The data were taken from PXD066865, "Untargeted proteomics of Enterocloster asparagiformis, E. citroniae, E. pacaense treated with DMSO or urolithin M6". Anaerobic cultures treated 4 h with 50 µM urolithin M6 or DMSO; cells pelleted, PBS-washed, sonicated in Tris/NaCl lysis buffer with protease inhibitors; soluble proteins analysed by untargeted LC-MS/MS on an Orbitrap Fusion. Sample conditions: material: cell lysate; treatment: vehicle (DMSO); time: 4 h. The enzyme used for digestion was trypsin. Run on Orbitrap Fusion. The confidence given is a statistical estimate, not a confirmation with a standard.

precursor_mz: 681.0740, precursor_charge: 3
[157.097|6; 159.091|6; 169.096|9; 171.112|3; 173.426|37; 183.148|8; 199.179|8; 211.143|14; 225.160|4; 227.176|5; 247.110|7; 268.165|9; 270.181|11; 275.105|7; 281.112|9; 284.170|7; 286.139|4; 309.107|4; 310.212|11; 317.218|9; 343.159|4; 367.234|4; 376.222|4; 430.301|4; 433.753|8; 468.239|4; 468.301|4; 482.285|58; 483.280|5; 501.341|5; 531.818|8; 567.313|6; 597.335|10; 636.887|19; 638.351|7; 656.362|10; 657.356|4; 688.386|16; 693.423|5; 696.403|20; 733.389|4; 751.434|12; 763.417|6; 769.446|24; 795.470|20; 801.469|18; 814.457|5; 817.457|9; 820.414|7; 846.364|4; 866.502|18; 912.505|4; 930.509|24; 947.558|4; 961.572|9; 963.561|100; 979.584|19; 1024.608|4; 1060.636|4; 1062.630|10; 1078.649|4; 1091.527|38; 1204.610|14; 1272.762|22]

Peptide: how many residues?
A total of 20 residues.

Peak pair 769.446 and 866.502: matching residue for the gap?
The residue matching the gap of 97.056 is proline (P), residue mass 97.053.

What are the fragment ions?
* 169.096 = int(PA)
* 171.112 = b2
* 183.148 = int(LP-CO)
* 211.143 = int(LP)
* 268.165 = int(VPA)
* 270.181 = int(AVV)
* 284.170 = y2
* 286.139 = int(IGD)
* 310.212 = int(PIV)
* 343.159 = int(GIGD)
* 367.234 = int(VPAV)
* 433.753 = y8^2
* 482.285 = y9^2
* 531.818 = y10^2
* 567.313 = int(PAVVEA)
* 597.335 = y5
* 636.887 = y12^2
* 638.351 = b7-H2O
* 656.362 = b7
* 693.423 = y13^2
* 696.403 = y6
* 751.434 = b8-H2O
* 769.446 = b8
* 795.470 = y7
* 866.502 = b9
* 961.572 = b10-H2O
* 963.561 = y9
* 979.584 = b10
* 1060.636 = b11-H2O
* 1062.630 = y10
* 1078.649 = b11
* 1272.762 = y12

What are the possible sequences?
LGIGDVTLPIVPAVVEAIHK
Confidence: 99%

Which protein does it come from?
LL-diaminopimelate aminotransferase (dapL, A0A3E2VQF8, Enterocloster citroniae), residues 39 to 58.

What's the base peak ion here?
m/z 963.561 is y9: the last 9 residues (PAVVEAIHK), charge 1+.

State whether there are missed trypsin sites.
There are none.